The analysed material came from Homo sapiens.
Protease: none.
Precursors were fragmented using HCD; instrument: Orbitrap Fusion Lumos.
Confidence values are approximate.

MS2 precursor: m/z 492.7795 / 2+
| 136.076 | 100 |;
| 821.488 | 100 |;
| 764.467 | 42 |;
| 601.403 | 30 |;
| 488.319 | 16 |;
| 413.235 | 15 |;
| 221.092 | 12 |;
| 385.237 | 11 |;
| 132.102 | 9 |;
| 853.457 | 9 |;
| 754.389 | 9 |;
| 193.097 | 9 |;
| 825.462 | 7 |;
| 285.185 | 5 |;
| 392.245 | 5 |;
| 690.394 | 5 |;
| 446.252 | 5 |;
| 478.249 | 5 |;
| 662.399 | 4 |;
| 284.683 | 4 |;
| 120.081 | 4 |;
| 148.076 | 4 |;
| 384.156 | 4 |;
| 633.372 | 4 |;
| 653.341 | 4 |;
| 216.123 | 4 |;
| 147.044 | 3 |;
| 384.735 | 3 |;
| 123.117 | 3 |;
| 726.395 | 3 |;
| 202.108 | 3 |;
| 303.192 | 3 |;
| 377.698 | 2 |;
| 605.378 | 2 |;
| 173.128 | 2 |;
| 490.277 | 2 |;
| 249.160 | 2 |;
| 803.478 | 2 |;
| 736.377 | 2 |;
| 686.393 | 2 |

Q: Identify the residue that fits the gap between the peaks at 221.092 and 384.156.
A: The observed gap, 163.064, agrees with the residue mass of tyrosine (Y), 163.063.

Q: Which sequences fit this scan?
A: YGYIRTVL
Confidence: 99%

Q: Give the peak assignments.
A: 132.10 = y1; 136.08 = Imm-Y; 193.10 = a2; 221.09 = b2; 377.70 = b6²⁺; 384.16 = b3; 488.32 = y4; 490.28 = GYIR internal; 601.40 = y5; 653.34 = b5; 726.40 = a6; 736.38 = b6-H2O; 754.39 = b6; 764.47 = y6; 803.48 = y7-H2O; 821.49 = y7; 825.46 = a7; 853.46 = b7

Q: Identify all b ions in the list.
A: b2, b3, b5, b6 and b7.

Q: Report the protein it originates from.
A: Plakophilin-2 (PKP2, Q99959), residues 10 to 17.

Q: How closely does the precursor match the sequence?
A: We calculate m/z 492.7793, so the error is +0.4 ppm.

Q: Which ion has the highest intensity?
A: The ion at m/z 136.076 is Imm-Y, corresponding to the immonium ion of tyrosine.